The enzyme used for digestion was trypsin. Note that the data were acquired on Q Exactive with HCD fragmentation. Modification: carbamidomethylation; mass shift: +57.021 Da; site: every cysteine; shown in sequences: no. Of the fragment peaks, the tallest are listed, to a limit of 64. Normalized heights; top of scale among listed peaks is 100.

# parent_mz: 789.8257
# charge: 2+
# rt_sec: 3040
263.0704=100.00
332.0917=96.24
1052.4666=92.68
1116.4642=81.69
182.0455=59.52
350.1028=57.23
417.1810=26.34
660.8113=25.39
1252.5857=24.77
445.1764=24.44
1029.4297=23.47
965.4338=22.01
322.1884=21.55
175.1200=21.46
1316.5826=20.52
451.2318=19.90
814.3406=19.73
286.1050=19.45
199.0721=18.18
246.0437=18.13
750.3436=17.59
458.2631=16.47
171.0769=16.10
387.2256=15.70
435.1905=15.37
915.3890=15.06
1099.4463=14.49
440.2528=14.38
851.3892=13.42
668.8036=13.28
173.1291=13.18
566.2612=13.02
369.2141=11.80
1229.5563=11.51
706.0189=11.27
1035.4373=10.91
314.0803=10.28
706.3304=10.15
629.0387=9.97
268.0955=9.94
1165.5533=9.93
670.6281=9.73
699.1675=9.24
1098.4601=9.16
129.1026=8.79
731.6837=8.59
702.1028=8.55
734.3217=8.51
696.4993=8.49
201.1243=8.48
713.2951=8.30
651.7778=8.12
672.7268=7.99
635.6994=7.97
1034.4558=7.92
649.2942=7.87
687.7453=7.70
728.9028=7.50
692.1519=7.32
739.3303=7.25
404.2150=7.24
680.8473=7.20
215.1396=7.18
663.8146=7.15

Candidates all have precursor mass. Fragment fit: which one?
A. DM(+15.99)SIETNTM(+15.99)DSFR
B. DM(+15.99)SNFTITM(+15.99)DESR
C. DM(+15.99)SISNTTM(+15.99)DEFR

Option: C; peptide: DM(+15.99)SISNTTM(+15.99)DEFR. The counts of b and y ions that match are 7 for A, 5 for B and 13 for C.

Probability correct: 99%
What each peak is: internal SI-28 173.1291; y1 175.1200; b2-64 199.0721; internal SI 201.1243; b2 263.0704; b3-64 286.1050; y2 322.1884; b3-18 332.0917; b3 350.1028; internal M(+15.99)SIS 435.1905; b4-18 445.1764; y3 451.2318; y4 566.2612; y5-64 649.2942; y5 713.2951; y6-64 750.3436; y6 814.3406; y7-64 851.3892; y7 915.3890; y8-64 965.4338; y8 1029.4297; y9-64 1052.4666; y9-18 1098.4601; y9-17 1099.4463; y9 1116.4642; y10-64 1165.5533; y10 1229.5563; y11-64 1252.5857; y11 1316.5826